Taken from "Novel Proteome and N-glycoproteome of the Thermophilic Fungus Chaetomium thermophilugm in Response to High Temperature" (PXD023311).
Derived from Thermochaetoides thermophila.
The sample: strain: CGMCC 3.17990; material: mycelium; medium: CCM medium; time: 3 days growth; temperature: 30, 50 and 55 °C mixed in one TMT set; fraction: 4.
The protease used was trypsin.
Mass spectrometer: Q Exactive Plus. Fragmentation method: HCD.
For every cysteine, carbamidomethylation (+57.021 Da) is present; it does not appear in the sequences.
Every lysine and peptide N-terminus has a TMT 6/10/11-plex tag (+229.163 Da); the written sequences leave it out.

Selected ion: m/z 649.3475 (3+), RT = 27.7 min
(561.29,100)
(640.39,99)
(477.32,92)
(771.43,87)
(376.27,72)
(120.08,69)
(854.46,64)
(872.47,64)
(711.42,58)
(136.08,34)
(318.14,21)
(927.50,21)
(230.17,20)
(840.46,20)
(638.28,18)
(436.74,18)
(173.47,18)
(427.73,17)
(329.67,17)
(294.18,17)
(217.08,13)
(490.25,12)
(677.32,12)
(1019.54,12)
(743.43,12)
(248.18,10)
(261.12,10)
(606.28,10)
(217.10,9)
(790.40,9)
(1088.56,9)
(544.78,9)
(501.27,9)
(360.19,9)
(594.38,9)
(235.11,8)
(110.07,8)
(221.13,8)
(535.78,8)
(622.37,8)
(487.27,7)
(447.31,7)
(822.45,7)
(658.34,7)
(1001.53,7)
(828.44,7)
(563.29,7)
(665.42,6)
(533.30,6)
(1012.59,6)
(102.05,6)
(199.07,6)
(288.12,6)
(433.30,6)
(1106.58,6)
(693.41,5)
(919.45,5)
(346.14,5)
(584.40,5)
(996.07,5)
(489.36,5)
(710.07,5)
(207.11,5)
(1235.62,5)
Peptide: EMAPLTFSEAYTK (firm, 99%)
PTMs: only the fixed ones | Chemical formula: C83[13C]8H142N16[15N]2O26S | Monoisotopic mass: 1945.0272 Da | Error: -3.4 ppm | Intensity explained: 75% | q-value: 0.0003 | From protein: Probable enoyl-CoA hydratase, mitochondrial (CTHT_0070770, G0SFG9) | Location: 102-114 | Species: Chaetomium thermophilum | Order not fixed by the main ion series: E1-M2
Annotated peaks: 102.05 (Imm-E) | 120.08 (Imm-F) | 136.08 (Imm-Y) | 199.07 (internal SE-H2O) | 207.11 (internal FS-CO) | 217.08 (internal SE) | 217.10 (internal FS-H2O) | 230.17 (cleaved tag) | 235.11 (internal FS) | 288.12 (internal SEA) | 376.27 (y1+) | 477.32 (y2+) | 490.25 (b2+) | 533.30 (a3+) | 561.29 (b3+) | 622.37 (y3-H2O+) | 640.39 (y3+) | 658.34 (b4+) | 693.41 (y4-H2O+) | 711.42 (y4+) | 743.43 (a5+) | 771.43 (b5+) | 822.45 (y5-H2O+) | 840.46 (y5+) | 854.46 (b6-H2O+) | 872.47 (b6+) | 927.50 (y6+) | 1001.53 (b7-H2O+) | 1019.54 (b7+) | 1088.56 (b8-H2O+) | 1106.58 (b8+) | 1235.62 (b9+)